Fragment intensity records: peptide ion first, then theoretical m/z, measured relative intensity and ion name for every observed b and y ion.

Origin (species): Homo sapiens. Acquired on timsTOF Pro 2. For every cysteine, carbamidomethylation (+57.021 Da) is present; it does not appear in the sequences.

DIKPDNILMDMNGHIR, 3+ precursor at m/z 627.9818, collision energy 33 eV
1313.645 : 36 = y11
1155.571 : 10 = b10
1086.518 : 63 = y9
973.434 : 58 = y8
909.504 : 9 = b8
842.394 : 44 = y7
796.420 : 68 = b7
763.366 : 65 = y13^2
727.367 : 27 = y6
683.336 : 68 = b6
600.305 : 40 = y10^2
596.326 : 41 = y5
578.289 : 43 = b10^2
569.293 : 43 = b5
487.221 : 62 = y8^2
482.283 : 54 = y4
425.262 : 19 = y3
421.701 : 79 = y7^2
398.714 : 54 = b7^2
342.172 : 100 = b6^2

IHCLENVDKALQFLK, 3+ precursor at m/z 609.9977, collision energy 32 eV
981.446 : 13 = b8
962.567 : 30 = y8
866.419 : 14 = b7
847.540 : 73 = y7
789.421 : 27 = y13^2
719.445 : 12 = y6
653.308 : 50 = b5
648.408 : 37 = y5
647.335 : 12 = b11^2
588.343 : 13 = y10^2
491.227 : 13 = b8^2
407.265 : 91 = y3
260.197 : 100 = y2
251.150 : 95 = b2

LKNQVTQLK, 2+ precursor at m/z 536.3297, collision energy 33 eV
958.568 : 37 = y8
830.473 : 65 = y7
812.462 : 29 = b7
716.430 : 63 = y6
684.404 : 15 = b6
588.372 : 100 = y5
583.356 : 37 = b5
489.303 : 16 = y4
388.255 : 18 = y3

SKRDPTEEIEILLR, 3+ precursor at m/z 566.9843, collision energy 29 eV
1212.683 : 16 = y10
1115.631 : 6 = y9
1014.583 : 26 = y8
943.448 : 7 = b8
885.540 : 8 = y7
814.405 : 31 = b7
756.498 : 40 = y6
742.409 : 25 = y12^2
685.363 : 56 = b6
649.833 : 13 = b11^2
643.414 : 100 = y5
606.845 : 42 = y10^2
593.291 : 35 = b10^2
528.770 : 46 = b9^2
514.371 : 56 = y4
487.262 : 60 = b4
472.228 : 64 = b8^2
407.706 : 34 = b7^2
401.287 : 32 = y3
372.235 : 35 = b3
288.203 : 15 = y2

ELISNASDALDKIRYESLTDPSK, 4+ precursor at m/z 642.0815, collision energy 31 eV
1195.595 : 27 = y10
1005.013 : 22 = y18^2
969.494 : 68 = y17^2
925.978 : 27 = y16^2
832.946 : 50 = y14^2
776.404 : 46 = y13^2
747.388 : 28 = y7
718.891 : 29 = y12^2
654.843 : 15 = y11^2
629.320 : 39 = b12^2
598.301 : 23 = y10^2
547.272 : 27 = y5
446.225 : 100 = y4
443.250 : 61 = b4
356.218 : 83 = b3
331.198 : 44 = y3
330.682 : 60 = y6^2
234.145 : 41 = y2

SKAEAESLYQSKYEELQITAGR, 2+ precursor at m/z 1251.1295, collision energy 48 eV
1685.849 : 57 = y14
1522.786 : 18 = y13
1394.727 : 39 = y12
1194.564 : 18 = b11
1107.532 : 100 = b10
1016.537 : 66 = y9
979.473 : 38 = b9
816.410 : 45 = b8
703.326 : 41 = b7
645.368 : 41 = y6
517.309 : 91 = y5
416.214 : 66 = b4
404.225 : 54 = y4
303.178 : 59 = y3

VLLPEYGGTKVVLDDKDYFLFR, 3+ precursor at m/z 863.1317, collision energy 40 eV
1529.800 : 29 = y12
1484.836 : 18 = b14
1430.731 : 28 = y11
1331.663 : 28 = y10
1218.579 : 30 = y9
1188.118 : 15 = y20^2
1157.656 : 12 = b11
1133.604 : 17 = b20^2
1131.576 : 100 = y19^2
1103.552 : 13 = y8
1083.049 : 15 = y18^2
1018.528 : 30 = y17^2
988.525 : 19 = y7
936.996 : 7 = y16^2
921.996 : 16 = b17^2
879.975 : 6 = y14^2
864.483 : 34 = b16^2
860.430 : 6 = y6
829.451 : 35 = y13^2
772.424 : 14 = b7
765.404 : 21 = y12^2
745.403 : 6 = y5
715.403 : 16 = b6
666.335 : 13 = y10^2
609.793 : 30 = y9^2
582.340 : 29 = y4
579.332 : 8 = b11^2
552.280 : 13 = y8^2
435.271 : 15 = y3
423.297 : 12 = b4
326.244 : 30 = b3
322.187 : 6 = y2
213.160 : 39 = b2

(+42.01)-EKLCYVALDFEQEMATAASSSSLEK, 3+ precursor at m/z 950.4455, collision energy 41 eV
1410.661 : 48 = b11
1311.610 : 66 = y13
1182.567 : 18 = y12
1051.527 : 16 = y11
980.490 : 48 = y10
906.439 : 63 = b7
879.442 : 35 = y9
835.402 : 100 = b6
834.385 : 73 = b13^2
808.405 : 56 = y8
737.368 : 89 = y7
736.333 : 79 = b5
720.338 : 16 = y14^2
650.336 : 65 = y6
641.313 : 21 = b10^2
567.779 : 84 = b9^2
563.304 : 45 = y5
476.271 : 35 = y4
389.239 : 45 = y3
300.155 : 44 = b2

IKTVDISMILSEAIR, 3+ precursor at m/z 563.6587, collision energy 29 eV
888.486 : 13 = b8
688.399 : 12 = y6
670.413 : 25 = b6
575.315 : 78 = y5
359.240 : 100 = y3
288.203 : 59 = y2